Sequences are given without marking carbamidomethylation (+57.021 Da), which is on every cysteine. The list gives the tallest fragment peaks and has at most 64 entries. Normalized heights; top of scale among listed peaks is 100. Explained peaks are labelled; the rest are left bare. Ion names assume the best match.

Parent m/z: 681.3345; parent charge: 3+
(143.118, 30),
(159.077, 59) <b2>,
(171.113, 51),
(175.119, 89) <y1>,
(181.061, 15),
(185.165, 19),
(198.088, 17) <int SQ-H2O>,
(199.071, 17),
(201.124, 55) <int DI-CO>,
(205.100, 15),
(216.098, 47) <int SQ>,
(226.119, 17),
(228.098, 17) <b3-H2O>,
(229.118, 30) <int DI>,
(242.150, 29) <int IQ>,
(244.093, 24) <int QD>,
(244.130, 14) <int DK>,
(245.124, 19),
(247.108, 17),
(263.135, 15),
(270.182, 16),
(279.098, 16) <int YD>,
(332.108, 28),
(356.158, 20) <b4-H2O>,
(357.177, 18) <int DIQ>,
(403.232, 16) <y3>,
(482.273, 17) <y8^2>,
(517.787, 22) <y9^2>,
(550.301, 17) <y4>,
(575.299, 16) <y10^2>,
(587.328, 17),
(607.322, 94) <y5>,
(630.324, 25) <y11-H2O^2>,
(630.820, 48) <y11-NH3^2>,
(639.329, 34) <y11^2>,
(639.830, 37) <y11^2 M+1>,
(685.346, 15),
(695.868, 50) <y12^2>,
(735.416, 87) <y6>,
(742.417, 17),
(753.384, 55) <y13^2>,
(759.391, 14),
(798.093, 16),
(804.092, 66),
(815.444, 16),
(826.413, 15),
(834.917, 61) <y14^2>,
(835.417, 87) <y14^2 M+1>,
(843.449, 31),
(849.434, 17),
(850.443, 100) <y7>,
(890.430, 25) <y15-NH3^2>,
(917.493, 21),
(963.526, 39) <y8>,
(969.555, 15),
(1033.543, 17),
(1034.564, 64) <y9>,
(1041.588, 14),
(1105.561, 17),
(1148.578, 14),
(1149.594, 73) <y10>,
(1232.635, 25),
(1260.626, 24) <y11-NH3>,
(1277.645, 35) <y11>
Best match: TGSQYDIQDAIDKGFIDR - 0.99
Molecular formula: C88H136N24O32 | Intensity explained: 71% | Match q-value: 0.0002 | Precursor neutral mass: 2040.982 Da | Residues whose order the peaks leave open: T1-G2, S3-Q4, I16-D17

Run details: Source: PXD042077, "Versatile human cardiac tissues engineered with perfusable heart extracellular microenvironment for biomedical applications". Organism of origin: Sus scrofa domesticus. Sample details: material: decellularized heart extracellular matrix hydrogel. Digestion enzyme: trypsin. Instrument used: Q Exactive HF. Fragmentation used: HCD.